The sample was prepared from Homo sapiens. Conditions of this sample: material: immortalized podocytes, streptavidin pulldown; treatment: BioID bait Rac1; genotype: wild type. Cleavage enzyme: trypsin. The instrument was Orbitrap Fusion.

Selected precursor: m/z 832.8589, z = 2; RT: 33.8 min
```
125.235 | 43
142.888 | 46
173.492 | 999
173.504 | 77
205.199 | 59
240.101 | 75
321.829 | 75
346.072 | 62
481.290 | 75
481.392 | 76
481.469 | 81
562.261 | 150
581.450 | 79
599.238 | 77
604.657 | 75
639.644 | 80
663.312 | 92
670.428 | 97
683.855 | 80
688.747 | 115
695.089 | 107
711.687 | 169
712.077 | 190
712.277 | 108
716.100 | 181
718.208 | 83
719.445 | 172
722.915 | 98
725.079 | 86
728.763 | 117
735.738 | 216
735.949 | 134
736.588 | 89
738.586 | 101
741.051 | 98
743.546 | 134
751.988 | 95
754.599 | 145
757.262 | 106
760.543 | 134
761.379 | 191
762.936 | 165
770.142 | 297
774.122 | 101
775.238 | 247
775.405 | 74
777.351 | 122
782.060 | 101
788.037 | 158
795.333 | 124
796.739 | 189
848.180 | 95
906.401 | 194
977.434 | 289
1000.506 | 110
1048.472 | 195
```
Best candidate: EQGSNTAAENTGSNER (0.90)
Modifications: none | Elemental formula: C62H101N23O31 | Calculated monoisotopic mass: 1663.7034 Da | Matched intensity: 15% | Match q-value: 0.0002 | From protein: Tyrosine-protein phosphatase non-receptor type substrate 1 (SIRPA, P78324) | Location: 355-370 | Organism: Homo sapiens | Precursor neutral mass: 1663.703 Da
Matched peaks:
562.261: y5
663.312: y6
777.351: y7
906.401: y8
977.434: y9
1048.472: y10
240.101: b2-H2O
599.238: b6-H2O